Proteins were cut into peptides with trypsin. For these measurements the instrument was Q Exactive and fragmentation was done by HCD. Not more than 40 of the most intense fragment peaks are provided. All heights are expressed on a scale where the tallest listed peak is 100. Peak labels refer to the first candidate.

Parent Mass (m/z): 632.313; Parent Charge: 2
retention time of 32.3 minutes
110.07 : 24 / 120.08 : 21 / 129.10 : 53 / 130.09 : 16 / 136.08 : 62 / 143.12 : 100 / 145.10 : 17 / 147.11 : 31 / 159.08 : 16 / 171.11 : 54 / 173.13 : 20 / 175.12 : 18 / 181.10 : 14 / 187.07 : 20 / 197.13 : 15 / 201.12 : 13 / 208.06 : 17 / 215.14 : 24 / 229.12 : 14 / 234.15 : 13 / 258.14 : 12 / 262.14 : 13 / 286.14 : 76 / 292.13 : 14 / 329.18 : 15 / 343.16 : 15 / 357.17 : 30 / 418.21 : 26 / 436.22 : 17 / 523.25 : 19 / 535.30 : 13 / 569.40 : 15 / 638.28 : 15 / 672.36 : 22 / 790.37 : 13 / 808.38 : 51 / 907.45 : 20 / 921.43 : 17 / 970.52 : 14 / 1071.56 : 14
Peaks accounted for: 129.10 y1-H2O, 130.09 y1-NH3, 143.12 a2, 147.11 y1, 159.08 internal-DA-CO, 171.11 b2, 187.07 internal-DA, 201.12 internal-ID-CO, 229.12 internal-ID, 234.15 y2, 258.14 a3, 286.14 b3, 329.18 a4, 343.16 internal-DAVG, 357.17 b4, 418.21 y3-H2O, 436.22 y3, 523.25 y4, 638.28 y5, 790.37 y7-H2O, 808.38 y7, 907.45 y8
Candidates, best first:
1. GIDAVGLDSW[Oxidation]SK (good, 90%)
Modified residues: oxidation on W10; Molecular formula: C55H86N14O20; Intensity explained: 64%; Backbone bonds with an ion: 9 of 11; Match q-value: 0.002; Order not shown by the fragments: G1-I2, G6-L7